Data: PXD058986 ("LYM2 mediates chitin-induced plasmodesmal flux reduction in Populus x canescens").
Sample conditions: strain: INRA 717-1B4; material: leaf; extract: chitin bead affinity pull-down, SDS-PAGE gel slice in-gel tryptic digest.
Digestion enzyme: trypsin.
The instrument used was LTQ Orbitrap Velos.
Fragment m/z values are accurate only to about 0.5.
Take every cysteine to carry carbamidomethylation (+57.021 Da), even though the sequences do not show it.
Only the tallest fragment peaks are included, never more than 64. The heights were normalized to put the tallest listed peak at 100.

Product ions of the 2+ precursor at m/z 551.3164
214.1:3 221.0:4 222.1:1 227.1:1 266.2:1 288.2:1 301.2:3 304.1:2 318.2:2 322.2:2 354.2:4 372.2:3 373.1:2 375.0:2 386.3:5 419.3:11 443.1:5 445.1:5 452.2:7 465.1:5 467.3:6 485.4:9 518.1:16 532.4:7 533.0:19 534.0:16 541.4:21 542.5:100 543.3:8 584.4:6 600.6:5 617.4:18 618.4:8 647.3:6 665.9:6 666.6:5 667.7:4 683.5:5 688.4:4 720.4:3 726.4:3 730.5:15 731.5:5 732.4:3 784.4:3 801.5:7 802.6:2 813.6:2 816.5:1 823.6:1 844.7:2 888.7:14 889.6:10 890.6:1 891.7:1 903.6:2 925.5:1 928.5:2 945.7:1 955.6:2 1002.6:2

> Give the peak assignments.
318.2 = y3 +GNK; 419.3 = y4 +T; 617.4 = y6 +VV; 730.5 = y7 +I; 801.5 = y8 +A; 888.7 = y9 +S; 1002.6 = y10 +N; 214.1 = b2 +VN; 372.2 = b4 +SA; 485.4 = b5 +I; 584.4 = b6 +V; 683.5 = b7 +V; 354.2 = b4-H2O; 467.3 = b5-H2O; 823.6 = b9-H2O; 542.5 = precursor-H2O++; 618.4 = y6 M+1; 731.5 = y7 M+1; 802.6 = y8 M+1; 889.6 = y9 M+1

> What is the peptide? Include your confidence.
VNSAIVVTGNK
Reliability: 0.99

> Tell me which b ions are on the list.
b2, b4, b5, b6 and b7.

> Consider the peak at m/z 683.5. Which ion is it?
At m/z 683.5: b7, corresponding to the first 7 residues (VNSAIVV), charge 1+.

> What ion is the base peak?
Peak at m/z 542.5, assigned precursor-H2O++: the whole peptide after loss of water.

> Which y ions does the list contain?
y3, y4, y6, y7, y8, y9 and y10.